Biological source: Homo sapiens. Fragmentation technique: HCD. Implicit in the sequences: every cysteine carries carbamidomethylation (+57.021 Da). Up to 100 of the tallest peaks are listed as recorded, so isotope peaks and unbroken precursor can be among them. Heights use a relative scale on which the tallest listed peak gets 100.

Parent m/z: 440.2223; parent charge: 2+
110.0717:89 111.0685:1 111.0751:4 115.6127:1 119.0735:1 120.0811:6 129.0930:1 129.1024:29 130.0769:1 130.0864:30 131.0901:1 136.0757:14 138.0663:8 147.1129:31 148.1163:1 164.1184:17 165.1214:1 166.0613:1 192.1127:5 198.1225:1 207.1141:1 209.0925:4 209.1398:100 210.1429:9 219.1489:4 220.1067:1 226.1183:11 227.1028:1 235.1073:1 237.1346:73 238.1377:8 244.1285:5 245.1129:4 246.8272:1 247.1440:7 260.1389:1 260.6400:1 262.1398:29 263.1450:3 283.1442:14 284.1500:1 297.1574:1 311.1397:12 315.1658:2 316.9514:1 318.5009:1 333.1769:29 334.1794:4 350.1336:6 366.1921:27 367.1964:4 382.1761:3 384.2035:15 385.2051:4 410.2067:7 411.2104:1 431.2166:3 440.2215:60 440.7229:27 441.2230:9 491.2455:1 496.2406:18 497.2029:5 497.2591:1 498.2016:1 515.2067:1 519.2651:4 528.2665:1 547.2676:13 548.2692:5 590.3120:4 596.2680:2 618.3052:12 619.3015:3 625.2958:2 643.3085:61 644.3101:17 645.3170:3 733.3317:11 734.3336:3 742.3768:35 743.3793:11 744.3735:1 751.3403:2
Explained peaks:
ion	m/z
y(1) +K	147.1129
y(2) +D	262.1398
y(3) +A	333.1769
y(4) +Y	496.2406
y(5) +F	643.3085
y(6) +V	742.3768
b(2) +HV	237.1346
b(3) +F	384.2035
b(4) +Y	547.2676
b(5) +A	618.3052
b(6) +D	733.3317
y(1)-H2O	129.1024
y(1)-NH3	130.0864
y(2)-H2O	244.1285
y(2)-NH3	245.1129
y(3)-H2O	315.1658
y(5)-H2O	625.2958
b(3)-H2O	366.1921
a(2)	209.1398
a(5)	590.3120
parent-H2O(2+)	431.2166
parent(2+)	440.2215
int(YA-CO)	207.1141
int(VF-CO)	219.1489
int(YA)	235.1073
int(VF)	247.1440
int(FY-CO)	283.1442
int(FY)	311.1397
int(YAD)	350.1336
int(FYA)	382.1761
int(VFY)	410.2067
int(FYAD)	497.2029
imm(H)	110.0717
imm(F)	120.0811
imm(Y)	136.0757
imm(H) M+1	111.0751
y(1)-NH3 M+1	131.0901
y(1) M+1	148.1163
a(2) M+1	210.1429
b(2) M+1	238.1377
y(2) M+1	263.1450
int(FY-CO) M+1	284.1500
y(3) M+1	334.1794
b(3)-H2O M+1	367.1964
b(3) M+1	385.2051
int(VFY) M+1	411.2104
parent(2+) M+1	440.7229
parent(2+) M+2	441.2230
int(FYAD) M+1	498.2016
b(4) M+1	548.2692
y(5) M+1	644.3101
y(5) M+2	645.3170
b(6) M+1	734.3336
y(6) M+1	743.3793
Hits:
#1 HVFYADK 99%
Molecular formula: C42H58N10O11
Theoretical neutral mass: 878.4287 Da
Error: +1.6 ppm
Bonds covered: 6 of 6
Protein match: Integral membrane protein GPR180 (GPR180, Q86V85)
Location: 123-129
Species: Homo sapiens
Measured neutral mass: 878.430 Da